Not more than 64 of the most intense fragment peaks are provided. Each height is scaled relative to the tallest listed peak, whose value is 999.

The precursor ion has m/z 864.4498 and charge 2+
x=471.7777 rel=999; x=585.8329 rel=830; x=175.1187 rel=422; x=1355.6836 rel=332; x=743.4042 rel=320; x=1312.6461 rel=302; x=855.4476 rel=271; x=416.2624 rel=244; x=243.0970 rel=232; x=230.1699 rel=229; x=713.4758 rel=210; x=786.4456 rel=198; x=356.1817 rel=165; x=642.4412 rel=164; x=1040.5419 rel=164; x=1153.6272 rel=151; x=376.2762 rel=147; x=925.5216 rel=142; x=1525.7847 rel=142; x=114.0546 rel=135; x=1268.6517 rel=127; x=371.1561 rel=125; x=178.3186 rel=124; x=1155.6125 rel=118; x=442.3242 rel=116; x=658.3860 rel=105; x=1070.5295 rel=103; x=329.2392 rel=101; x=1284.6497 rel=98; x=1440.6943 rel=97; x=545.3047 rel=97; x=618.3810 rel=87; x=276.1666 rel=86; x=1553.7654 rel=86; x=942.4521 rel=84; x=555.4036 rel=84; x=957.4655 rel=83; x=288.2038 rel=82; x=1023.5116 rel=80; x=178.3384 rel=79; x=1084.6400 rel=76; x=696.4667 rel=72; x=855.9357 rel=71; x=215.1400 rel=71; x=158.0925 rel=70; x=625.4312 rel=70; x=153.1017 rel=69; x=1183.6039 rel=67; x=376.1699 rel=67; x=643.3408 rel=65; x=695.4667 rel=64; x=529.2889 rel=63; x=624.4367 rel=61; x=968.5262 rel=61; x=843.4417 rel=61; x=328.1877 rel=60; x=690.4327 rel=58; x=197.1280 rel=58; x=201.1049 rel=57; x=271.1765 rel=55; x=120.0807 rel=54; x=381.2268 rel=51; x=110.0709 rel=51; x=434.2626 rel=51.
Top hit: (+42.01)-AEISDLDRQIEQLR (prob. 0.99)
Formula: C72H122N22O27 | Mass error: +0.0 ppm | Order not fixed by the main ion series: none
Peak labels:
y1 175.1187
y2 288.2038
y3 416.2624
y4 545.3047
y5 658.3860
y6 786.4456
y7²⁺ 471.7777
y8²⁺ 529.2889
y9²⁺ 585.8329
y10²⁺ 643.3408
y12²⁺ 743.4042
b1 114.0546
b2 243.0970
b3 356.1817
b8 942.4521
b10 1183.6039
b11 1312.6461
b12 1440.6943
b13 1553.7654
y1-NH3 158.0925
y2-NH3 271.1765
y7-NH3 925.5216
y8-NH3 1040.5419
y9-NH3 1153.6272
y10-NH3 1268.6517
y11-NH3 1355.6836
a3 328.1877
a11 1284.6497
a13 1525.7847
parent-H2O²⁺ 855.4476
parent-NH3²⁺ 855.9357

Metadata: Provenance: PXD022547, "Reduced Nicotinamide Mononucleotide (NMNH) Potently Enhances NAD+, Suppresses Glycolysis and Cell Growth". Species: Homo sapiens. The sample: material: cultured cells. Digestion protease: trypsin. The instrument in this experiment was Orbitrap Fusion Lumos; ions were fragmented by HCD.